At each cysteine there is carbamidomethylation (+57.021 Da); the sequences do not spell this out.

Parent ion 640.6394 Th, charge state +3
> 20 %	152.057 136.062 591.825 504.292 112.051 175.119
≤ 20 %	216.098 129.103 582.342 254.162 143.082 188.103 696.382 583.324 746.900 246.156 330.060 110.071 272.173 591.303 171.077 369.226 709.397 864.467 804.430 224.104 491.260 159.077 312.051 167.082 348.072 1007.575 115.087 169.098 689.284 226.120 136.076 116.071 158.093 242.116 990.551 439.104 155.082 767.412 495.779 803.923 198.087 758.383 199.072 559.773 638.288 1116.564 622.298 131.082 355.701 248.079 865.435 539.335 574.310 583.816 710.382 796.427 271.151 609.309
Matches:
- NTNTNNGVPGSARPLT[Phospho]AR 65%
- NTNTNNGVPGS[Phospho]ARPLTAR 35%
The site of the modification is ambiguous.
Precursor neutral mass: 1918.896 Da
Ions assigned for the leading candidate: {"y(1)-NH3": 158.093, "y(1)": 175.119, "a(2)": 188.103, "b(2)-H2O": 198.087, "b(2)-NH3": 199.072, "b(2)": 216.098, "int(PGS-H2O)": 224.104, "int(PGS)": 242.116, "y(2)": 246.156, "y(10)-H3PO4(2+)": 504.292, "y(5)-H3PO4": 539.335, "y(12)-H3PO4(2+)": 582.342, "y(12)-H2O(2+)": 622.298, "y(14)-H3PO4(2+)": 696.382, "y(15)-H3PO4(2+)": 746.900, "y(16)-H3PO4(2+)": 803.923, "y(16)-H3PO4(2+) iso1": 804.430, "y(7)": 864.467, "y(10)-H3PO4": 1007.575}

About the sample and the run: organism=Neurospora crassa. The sample: strain: FGSC 2489; genotype: wild type; medium: Vogel's salts, pre-grown on 2% sucrose; treatment: D-galacturonic acid + L-rhamnose; dose: 1 mM each; time: 2 minute; extract: IMAC phosphopeptide enrichment. Acquisition was done on Q Exactive.